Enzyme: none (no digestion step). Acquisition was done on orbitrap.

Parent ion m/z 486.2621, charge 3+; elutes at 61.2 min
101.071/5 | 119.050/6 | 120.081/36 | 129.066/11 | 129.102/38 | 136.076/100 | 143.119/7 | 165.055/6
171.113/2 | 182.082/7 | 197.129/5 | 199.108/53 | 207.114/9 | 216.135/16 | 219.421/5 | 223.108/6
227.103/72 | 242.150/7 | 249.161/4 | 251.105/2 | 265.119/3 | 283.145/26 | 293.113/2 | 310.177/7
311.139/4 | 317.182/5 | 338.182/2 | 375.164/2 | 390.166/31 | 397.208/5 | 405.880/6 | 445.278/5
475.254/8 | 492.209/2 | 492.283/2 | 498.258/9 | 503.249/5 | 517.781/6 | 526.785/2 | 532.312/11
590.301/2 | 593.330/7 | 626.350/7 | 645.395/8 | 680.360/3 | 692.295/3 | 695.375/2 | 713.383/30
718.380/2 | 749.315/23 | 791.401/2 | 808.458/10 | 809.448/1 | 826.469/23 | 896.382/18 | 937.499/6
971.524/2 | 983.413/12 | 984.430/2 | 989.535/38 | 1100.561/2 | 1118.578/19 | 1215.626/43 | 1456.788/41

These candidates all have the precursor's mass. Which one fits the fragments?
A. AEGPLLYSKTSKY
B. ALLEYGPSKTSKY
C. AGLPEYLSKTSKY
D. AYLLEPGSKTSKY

C fits best.

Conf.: very high
Fragment annotation:
101.071  a_2
129.066  b_2
136.076  immonium Y
143.119  int. GL-CO
171.113  int. GL
182.082  y_1
199.108  y_3++
216.135  int. SK
227.103  int. PE
242.150  b_3
265.119  int. EY-CO
293.113  int. EY
310.177  y_2
317.182  int. SKT
390.166  int. PEY
397.208  y_3
405.880  y_10+++
445.278  int. KTSK
492.283  int. YLSK
498.258  y_4
503.249  int. LPEY
626.350  y_5
695.375  y_6-H2O
713.383  y_6
718.380  int. PEYLSK
808.458  y_7-H2O
809.448  y_7-NH3
826.469  y_7
971.524  y_8-H2O
989.535  y_8
1100.561  y_9-H2O
1118.578  y_9
1215.626  y_10